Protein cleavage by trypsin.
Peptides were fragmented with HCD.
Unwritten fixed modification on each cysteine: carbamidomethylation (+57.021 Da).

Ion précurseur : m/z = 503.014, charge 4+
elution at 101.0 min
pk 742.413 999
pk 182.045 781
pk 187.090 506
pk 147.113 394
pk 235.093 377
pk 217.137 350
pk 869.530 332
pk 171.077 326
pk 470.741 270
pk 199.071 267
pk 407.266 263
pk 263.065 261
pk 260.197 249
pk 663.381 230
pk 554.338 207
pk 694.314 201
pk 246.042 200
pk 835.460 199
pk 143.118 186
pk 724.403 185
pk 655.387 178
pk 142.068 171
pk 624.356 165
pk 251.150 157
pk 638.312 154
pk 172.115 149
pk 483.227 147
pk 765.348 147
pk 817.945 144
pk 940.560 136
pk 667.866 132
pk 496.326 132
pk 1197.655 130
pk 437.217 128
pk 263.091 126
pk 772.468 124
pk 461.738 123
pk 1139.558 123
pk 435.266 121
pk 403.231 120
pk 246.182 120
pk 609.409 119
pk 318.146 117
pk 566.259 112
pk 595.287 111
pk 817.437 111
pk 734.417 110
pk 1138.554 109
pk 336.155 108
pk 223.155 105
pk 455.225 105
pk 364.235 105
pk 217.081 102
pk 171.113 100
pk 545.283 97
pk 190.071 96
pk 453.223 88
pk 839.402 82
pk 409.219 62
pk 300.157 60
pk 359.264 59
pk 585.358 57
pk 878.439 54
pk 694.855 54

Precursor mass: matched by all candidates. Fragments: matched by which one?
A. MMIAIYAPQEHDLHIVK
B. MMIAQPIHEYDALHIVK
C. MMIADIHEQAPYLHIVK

Best fit: C
A count of matched b and y ions gives 7 for A, 8 for B and 14 for C.

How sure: 99%
Fragment annotation: 147.113 y1; 246.182 y2; 359.264 y3; 496.326 y4; 609.409 y5; 772.468 y6; 869.530 y7; 435.266 y7++; 940.560 y8; 1197.655 y10; 667.866 y11++; 724.403 y12++; 817.437 y14++; 409.219 y14++++; 263.091 b2; 235.093 a2; 300.157 int. IAD; 364.235 int. LHI; 437.217 int. ADIH; 817.945 y14++ isotope